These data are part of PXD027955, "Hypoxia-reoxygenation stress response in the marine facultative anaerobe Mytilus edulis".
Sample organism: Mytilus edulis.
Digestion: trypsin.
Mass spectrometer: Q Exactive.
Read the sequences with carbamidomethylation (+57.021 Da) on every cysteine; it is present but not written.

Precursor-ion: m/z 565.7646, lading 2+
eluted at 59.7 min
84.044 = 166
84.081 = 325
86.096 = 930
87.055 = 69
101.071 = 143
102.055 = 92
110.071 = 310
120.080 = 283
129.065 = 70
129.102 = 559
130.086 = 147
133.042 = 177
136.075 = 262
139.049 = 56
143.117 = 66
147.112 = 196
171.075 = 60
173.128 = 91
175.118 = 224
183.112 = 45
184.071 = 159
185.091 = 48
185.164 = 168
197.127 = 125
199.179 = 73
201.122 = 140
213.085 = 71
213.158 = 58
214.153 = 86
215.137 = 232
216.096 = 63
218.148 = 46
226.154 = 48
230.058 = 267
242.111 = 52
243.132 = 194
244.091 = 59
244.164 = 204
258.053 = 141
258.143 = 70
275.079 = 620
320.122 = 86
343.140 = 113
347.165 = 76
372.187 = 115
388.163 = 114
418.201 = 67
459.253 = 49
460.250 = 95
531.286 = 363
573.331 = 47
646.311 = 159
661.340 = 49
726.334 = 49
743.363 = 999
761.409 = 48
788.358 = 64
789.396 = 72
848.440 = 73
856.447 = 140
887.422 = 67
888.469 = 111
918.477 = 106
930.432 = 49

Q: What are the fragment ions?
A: 175.118 -> y1 +R, 418.201 -> y3 +NE, 531.286 -> y4 +L, 646.311 -> y5 +D, 743.363 -> y6 +P, 372.187 -> y6++, 856.447 -> y7 +L, 275.079 -> b2 +CN, 388.163 -> b3 +L, 726.334 -> y6-NH3, 258.053 -> b2-NH3, 133.042 -> a1, 84.044 -> imm. E-H2O, 86.096 -> imm. L/I, 87.055 -> imm. N, 102.055 -> imm. E

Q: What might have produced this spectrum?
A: CNLPDLNER
Probability: 0.99
Not ruled out: none

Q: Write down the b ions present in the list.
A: b2 and b3.